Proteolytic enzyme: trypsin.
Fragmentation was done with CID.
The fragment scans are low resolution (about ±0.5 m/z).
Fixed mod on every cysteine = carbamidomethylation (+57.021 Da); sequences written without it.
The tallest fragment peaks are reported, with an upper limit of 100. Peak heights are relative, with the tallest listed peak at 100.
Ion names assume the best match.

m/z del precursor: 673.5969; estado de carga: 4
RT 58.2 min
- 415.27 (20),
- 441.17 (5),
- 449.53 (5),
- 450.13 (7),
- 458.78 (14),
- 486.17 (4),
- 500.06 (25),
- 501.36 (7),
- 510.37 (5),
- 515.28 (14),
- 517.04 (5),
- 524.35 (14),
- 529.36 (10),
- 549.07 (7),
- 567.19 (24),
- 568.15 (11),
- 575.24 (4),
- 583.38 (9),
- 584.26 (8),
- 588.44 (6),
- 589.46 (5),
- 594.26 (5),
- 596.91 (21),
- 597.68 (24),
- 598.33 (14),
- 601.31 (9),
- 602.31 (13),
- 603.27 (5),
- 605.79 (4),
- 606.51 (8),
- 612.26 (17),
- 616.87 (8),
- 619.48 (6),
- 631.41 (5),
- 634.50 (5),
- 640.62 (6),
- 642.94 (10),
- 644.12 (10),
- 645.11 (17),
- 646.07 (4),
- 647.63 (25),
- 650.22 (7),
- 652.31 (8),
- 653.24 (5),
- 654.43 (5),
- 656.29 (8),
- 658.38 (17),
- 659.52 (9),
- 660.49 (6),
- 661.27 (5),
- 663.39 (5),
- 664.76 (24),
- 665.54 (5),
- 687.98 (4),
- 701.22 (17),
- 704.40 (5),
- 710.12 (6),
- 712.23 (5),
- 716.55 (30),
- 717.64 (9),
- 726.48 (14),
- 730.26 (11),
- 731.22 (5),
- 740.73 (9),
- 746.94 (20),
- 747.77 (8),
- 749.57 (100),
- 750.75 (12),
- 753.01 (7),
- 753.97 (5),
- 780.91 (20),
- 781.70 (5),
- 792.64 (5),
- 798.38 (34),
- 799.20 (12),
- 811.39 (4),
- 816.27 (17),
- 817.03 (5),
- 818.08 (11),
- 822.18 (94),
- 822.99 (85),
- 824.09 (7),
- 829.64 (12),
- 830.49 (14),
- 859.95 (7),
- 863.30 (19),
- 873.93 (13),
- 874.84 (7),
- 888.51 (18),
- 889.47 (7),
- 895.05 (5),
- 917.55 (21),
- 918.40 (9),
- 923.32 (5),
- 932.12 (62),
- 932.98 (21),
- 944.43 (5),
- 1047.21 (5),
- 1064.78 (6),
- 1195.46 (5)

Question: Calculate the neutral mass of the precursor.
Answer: Evaluating 4 × (m/z − 1.00728) gives 2690.358 Da.

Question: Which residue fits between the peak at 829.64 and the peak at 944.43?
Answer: Gap of 114.79 observed, consistent with residue mass 115.03 for aspartate (D).

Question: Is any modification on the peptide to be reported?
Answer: No, nothing to report.

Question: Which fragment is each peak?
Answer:
m/z 601.31: y5
m/z 730.26: y6 +E
m/z 829.64: y7 +V
m/z 944.43: y8 +D
m/z 529.36: y9^2+ +I
m/z 749.57: y13^2+
m/z 798.38: y20^3+
m/z 822.18: y21^3+ +A
m/z 458.78: b8^2+
m/z 524.35: b9^2+ +M
m/z 597.68: b10^2+ +F
m/z 818.08: b14^2+
m/z 415.27: b7^2+ or y7^2+
m/z 583.38: y5-18 or b15^3+
m/z 701.22: b6 or y12^2+
m/z 888.51: y15^2+ or a8
m/z 932.12: y16^2+ or b16^2+
m/z 731.22: y6 13C

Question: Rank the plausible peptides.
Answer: NLAHQHQSMFPTLEIDVEGQLKR
Conf.: secure
Other contenders: -

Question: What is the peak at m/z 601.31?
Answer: m/z 601.31 is y5: the last 5 residues (GQLKR), charge 1+.

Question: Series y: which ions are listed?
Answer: y5, y6, y7, y8, y9, y13, y20 and y21.

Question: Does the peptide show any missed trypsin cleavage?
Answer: 1 skipped, after K22.

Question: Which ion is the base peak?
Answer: Identity of m/z 749.57: y13^2+ - the last 13 residues (PTLEIDVEGQLKR), charge 2+.